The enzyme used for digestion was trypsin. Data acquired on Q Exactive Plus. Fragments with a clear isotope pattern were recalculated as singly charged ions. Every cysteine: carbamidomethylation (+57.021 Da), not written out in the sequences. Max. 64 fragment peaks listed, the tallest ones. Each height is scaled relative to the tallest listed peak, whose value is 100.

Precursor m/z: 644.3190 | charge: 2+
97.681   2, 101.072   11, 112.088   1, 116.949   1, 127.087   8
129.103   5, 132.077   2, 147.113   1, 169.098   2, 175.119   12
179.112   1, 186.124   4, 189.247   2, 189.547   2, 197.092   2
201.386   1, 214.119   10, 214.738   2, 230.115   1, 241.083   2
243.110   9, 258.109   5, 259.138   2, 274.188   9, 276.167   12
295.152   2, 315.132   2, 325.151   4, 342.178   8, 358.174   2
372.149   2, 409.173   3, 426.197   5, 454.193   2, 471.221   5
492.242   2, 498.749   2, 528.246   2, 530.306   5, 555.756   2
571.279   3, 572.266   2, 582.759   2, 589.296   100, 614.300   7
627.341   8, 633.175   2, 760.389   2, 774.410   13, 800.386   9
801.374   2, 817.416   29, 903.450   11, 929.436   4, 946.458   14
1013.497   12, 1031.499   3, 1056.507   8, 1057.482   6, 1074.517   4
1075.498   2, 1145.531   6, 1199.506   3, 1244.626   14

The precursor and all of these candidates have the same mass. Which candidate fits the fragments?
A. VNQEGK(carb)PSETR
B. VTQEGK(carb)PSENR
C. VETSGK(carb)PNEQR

VNQEGK(carb)PSETR, labeled A.

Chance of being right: 0.90
Annotated peaks: [(101.072, "imm. Q"), (112.088, "imm. R-NH3"), (175.119, "y(1)"), (186.124, "a(2)"), (197.092, "b(2)-NH3"), (214.119, "b(2)"), (230.115, "int. QE-CO"), (243.110, "int. NQ"), (258.109, "int. QE"), (259.138, "y(2)-NH3"), (276.167, "y(2)"), (295.152, "y(5)(2+)"), (315.132, "int. QEG"), (325.151, "b(3)-NH3"), (342.178, "b(3)"), (358.174, "int. EGK(carb)"), (454.193, "b(4)-NH3"), (471.221, "b(4)"), (492.242, "y(4)"), (528.246, "b(5)"), (571.279, "y(5)-H2O"), (572.266, "y(5)-NH3"), (589.296, "y(5)"), (760.389, "y(6)"), (800.386, "y(7)-NH3"), (817.416, "y(7)"), (929.436, "y(8)-NH3"), (946.458, "y(8)"), (1056.507, "y(9)-H2O"), (1074.517, "y(9)")]